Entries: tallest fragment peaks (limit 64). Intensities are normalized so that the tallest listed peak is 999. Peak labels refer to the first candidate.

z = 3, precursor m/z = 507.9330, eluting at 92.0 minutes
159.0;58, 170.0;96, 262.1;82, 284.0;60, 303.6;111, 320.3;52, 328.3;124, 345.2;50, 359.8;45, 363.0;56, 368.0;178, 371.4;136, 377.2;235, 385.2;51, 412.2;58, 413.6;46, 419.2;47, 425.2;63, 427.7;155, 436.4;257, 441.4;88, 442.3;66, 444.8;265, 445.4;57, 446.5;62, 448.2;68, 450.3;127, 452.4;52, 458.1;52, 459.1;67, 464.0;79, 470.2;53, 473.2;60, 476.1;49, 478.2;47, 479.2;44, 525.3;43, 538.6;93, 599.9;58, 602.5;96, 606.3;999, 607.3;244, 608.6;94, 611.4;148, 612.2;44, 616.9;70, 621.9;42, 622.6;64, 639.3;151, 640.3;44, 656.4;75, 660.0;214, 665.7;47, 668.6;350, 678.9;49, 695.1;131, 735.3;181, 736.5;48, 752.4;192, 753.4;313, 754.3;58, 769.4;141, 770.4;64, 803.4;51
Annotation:
m/z 262.1: y_2
m/z 448.2: y_3
m/z 606.3: y_5
m/z 303.6: y_5^2+
m/z 753.4: y_6
m/z 377.2: y_6^2+
m/z 611.4: y_10^2+
m/z 668.6: y_11^2+
m/z 656.4: b_5
m/z 769.4: b_6
m/z 385.2: b_6^2+
m/z 695.1: b_11^2+
m/z 602.5: y_10-H2O^2+
m/z 412.2: b_3-NH3
m/z 525.3: b_4-NH3
m/z 639.3: b_5-NH3
m/z 607.3: y_5 isotope
m/z 640.3: b_5-NH3 isotope
m/z 754.3: y_6 isotope
m/z 770.4: b_6 isotope
Peptide: WNKLNLFTGWKD - 0.99
Elemental formula: C73H104N18O18
Matched intensity: 47%
Cleavages seen: 8 of 11
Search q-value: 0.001
Precursor neutral mass: 1520.777 Da
Residues the ladder does not order: K3-N5, T8-G9

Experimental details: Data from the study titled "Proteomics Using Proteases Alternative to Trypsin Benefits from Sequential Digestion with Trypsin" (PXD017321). Organism: Schizosaccharomyces pombe OY26. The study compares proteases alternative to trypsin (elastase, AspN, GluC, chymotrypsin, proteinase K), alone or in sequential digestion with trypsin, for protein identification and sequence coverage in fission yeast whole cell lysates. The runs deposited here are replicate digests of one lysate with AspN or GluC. Experimental condition: strain: oy26; material: whole cell lysate; extract: in-gel digest with GluC. The digest was prepared with Glu-C. Fragmentation: CID; instrument: LTQ Orbitrap Elite. Low-resolution MS/MS; allow 0.5 m/z on fragment masses.